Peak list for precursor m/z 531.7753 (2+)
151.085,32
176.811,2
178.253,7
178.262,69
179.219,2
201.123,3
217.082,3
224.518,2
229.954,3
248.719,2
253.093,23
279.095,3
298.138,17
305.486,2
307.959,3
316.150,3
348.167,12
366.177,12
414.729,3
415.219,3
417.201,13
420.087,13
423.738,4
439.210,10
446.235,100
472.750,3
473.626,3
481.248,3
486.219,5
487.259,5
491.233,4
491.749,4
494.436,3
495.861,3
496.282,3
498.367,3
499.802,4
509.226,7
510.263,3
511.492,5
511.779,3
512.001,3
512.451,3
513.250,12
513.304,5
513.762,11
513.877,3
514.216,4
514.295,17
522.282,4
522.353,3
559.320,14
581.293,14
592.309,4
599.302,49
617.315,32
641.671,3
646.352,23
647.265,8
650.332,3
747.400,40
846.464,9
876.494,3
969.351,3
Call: DTVTSIPSSR
Match probability: 99%
Modifications: none | Chemical formula: C43H75N13O18 | Monoisotopic mass: 1061.5353 Da | Cleavages seen: 5 of 9 | From protein: Microtubule-associated protein 1A (MAP1A, P78559) | Residues whose order the peaks leave open: D1-T2, P7-R10
Peak labels:
151.085,32 ?
176.811,2 ?
178.253,7 ?
178.262,69 ?
179.219,2 ?
201.123,3 internal TV
217.082,3 b2
224.518,2 ?
229.954,3 ?
248.719,2 ?
253.093,23 ?
279.095,3 ?
298.138,17 b3-18
305.486,2 ?
307.959,3 ?
316.150,3 b3
348.167,12 ?
366.177,12 ?
414.729,3 y8-18^2
415.219,3 ?
417.201,13 b4
420.087,13 ?
423.738,4 y8^2
439.210,10 ?
446.235,100 y4
472.750,3 ?
473.626,3 ?
481.248,3 ?
486.219,5 b5-18
487.259,5 ?
491.233,4 ?
491.749,4 ?
494.436,3 ?
495.861,3 ?
496.282,3 ?
498.367,3 ?
499.802,4 ?
509.226,7 ?
510.263,3 ?
511.492,5 ?
511.779,3 ?
512.001,3 ?
512.451,3 ?
513.250,12 ?
513.304,5 ?
513.762,11 ?
513.877,3 ?
514.216,4 ?
514.295,17 ?
522.282,4 ?
522.353,3 ?
559.320,14 y5
581.293,14 ?
592.309,4 ?
599.302,49 b6-18
617.315,32 b6
641.671,3 ?
646.352,23 y6
647.265,8 ?
650.332,3 ?
747.400,40 y7
846.464,9 y8
876.494,3 ?
969.351,3 ?

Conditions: The sample was taken from Homo sapiens. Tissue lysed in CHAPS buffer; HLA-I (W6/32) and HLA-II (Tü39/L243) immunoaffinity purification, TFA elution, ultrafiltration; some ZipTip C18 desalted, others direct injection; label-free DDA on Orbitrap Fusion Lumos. Conditions of this sample: material: brain tumor tissue; clinical group: medulloblastoma; extract: HLA class I immunoprecipitation (W6/32). Which protease was used? None; the peptides were measured undigested. MS2 spectra: CID, acquired on Orbitrap Fusion Lumos.